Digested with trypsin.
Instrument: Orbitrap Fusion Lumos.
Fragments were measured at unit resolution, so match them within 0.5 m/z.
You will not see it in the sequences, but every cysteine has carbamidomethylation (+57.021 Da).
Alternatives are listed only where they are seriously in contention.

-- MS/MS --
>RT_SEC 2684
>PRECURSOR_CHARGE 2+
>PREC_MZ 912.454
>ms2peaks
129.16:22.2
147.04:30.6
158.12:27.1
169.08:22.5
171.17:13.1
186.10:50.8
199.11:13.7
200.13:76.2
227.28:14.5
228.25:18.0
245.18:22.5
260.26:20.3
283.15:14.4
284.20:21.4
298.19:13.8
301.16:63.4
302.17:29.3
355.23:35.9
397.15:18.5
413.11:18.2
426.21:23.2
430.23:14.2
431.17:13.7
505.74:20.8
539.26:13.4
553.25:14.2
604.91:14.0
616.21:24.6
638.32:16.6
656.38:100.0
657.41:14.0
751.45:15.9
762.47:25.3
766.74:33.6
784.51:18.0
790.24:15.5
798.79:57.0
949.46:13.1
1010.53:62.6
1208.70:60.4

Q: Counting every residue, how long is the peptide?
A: Its length is 17 residues.

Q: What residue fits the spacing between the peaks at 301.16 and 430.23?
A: The two peaks differ by 129.07; this matches glutamate (E), residue mass 129.04.

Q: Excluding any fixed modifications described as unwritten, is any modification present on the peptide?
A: None to report.

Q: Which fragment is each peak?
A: 656.38 y(6)+ | 301.16 b(3)+ | 1010.53 y(9)+ | 1208.70 y(11)+ | 186.10 b(2)+ | 355.23 y(3)-H2O+ | 147.04 y(1)+ | 158.12 a(2)+ | 762.47 y(14)++ | 616.21 b(6)+ | 169.08 b(2)-NH3+ | 129.16 y(1)-H2O+ | 284.20 b(3)-NH3+ | 505.74 y(9)++ | 260.26 y(2)+ | 413.11 b(4)-NH3+ | 784.51 y(7)+ | 638.32 y(6)-H2O+ | 283.15 b(3)-H2O+ | 430.23 b(4)+ | 657.41 y(6)+ isotope | 604.91 y(11)++

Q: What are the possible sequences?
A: NADEGEPTPEKPGEILK - almost certain, 99%

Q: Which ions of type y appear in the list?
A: y1, y2, y6, y7, y9, y11 and y14.